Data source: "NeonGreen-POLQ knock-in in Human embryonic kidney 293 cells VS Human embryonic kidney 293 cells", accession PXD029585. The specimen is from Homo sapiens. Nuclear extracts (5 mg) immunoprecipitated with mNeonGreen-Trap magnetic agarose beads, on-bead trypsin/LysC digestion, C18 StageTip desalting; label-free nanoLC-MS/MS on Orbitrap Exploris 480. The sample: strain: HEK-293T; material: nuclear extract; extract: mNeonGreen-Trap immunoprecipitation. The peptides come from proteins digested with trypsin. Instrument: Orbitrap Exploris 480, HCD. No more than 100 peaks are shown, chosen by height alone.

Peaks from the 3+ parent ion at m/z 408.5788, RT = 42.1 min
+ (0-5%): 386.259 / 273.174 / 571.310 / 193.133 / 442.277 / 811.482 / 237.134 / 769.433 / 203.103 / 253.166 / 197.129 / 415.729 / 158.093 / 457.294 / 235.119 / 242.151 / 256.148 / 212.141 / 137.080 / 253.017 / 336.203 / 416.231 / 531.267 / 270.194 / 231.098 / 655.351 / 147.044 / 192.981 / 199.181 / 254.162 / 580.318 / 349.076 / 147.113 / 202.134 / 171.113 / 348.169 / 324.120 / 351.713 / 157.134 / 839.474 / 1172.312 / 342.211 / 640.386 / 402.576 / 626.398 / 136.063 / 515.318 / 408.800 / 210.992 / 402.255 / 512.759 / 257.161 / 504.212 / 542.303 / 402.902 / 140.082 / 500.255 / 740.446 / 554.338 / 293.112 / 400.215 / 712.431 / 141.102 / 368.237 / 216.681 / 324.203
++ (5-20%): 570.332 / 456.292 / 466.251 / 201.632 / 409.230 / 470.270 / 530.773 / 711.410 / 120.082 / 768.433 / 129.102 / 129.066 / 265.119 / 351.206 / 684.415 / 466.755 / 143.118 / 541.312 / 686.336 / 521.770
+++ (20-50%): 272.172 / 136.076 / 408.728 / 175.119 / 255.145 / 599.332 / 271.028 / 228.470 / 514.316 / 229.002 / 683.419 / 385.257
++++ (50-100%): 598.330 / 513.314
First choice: LRAEAGLGALPR (secure, 99%)
Chemical formula: C53H94N18O15 | Mass error: -0.0 ppm | Explained intensity: 61% | Backbone bonds with an ion: 9 of 11 | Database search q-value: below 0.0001 | Protein match: Peroxisomal membrane protein 2 (PXMP2, Q9NR77) | Taxon: Homo sapiens | Stretches of unproven order: L1-R2, A3-E4
Peak assignments:
175.12  y1 +R
272.17  y2 +P
385.26  y3 +L
193.13  y3^2+
456.29  y4 +A
513.31  y5 +G
257.16  y5^2+
626.40  y6 +L
683.42  y7 +G
342.21  y7^2+
270.19  b2 +LR
470.27  b4 +AE
541.31  b5 +A
598.33  b6 +G
711.41  b7 +L
768.43  b8 +G
839.47  b9 +A
158.09  y1-NH3
254.16  y2-H2O
255.15  y2-NH3
253.17  b2-NH3
324.20  b3-NH3
580.32  b6-H2O
442.28  a4
570.33  a6
740.45  a8
811.48  a9
402.58  precursor-H2O^3+
402.90  precursor-NH3^3+
129.07  internal AG
143.12  internal GL-CO
171.11  internal GL
242.15  internal AGL
256.15  y2-NH3 M+1
273.17  y2 M+1
386.26  y3 M+1
457.29  y4 M+1
514.32  y5 M+1
515.32  y5 M+2
599.33  b6 M+1
769.43  b8 M+1